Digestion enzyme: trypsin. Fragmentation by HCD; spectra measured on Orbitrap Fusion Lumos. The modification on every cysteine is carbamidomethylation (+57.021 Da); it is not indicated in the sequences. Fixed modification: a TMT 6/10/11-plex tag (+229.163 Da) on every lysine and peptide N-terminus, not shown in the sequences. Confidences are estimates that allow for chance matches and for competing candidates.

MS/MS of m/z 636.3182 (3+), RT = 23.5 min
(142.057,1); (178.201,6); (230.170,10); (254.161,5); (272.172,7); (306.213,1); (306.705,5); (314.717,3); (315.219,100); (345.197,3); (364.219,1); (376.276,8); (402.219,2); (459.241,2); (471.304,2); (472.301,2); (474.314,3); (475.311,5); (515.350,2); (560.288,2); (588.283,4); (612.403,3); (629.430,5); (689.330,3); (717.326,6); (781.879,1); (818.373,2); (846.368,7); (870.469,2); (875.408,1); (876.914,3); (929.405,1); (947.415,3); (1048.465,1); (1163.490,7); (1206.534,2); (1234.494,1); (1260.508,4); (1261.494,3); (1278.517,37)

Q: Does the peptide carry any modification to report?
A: The answer is no.

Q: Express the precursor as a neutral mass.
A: Computed: 1905.933 Da. Method: (m/z − 1.00728) × 3.

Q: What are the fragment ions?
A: 376.276 is y1; 629.430 is y3; 315.219 is y3²⁺; 781.879 is y11²⁺; 345.197 is b1; 459.241 is b2; 588.283 is b3; 717.326 is b4; 846.368 is b5; 947.415 is b6; 1048.465 is b7; 1163.490 is b8; 1278.517 is b9; 515.350 is y2-NH3; 612.403 is y3-NH3; 306.705 is y3-NH3²⁺; 364.219 is y4-NH3²⁺; 929.405 is b6-H2O; 1260.508 is b9-H2O; 1261.494 is b9-NH3; 560.288 is a3; 689.330 is a4; 818.373 is a5; 254.161 is PR internal; 230.170 is whole tag

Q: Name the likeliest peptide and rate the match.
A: DNEEETTDDPRK
Posterior probability: 0.99

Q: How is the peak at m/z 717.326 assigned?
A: The peak at m/z 717.326 is the ion b4, which here means the first 4 residues (DNEE), charge 1+.

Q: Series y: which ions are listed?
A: y1, y3 and y11.

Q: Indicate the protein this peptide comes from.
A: Cell division cycle 5-like protein (Cdc5l, Q6A068), residues 111 to 122 (not unique: other genes encoding it, 5).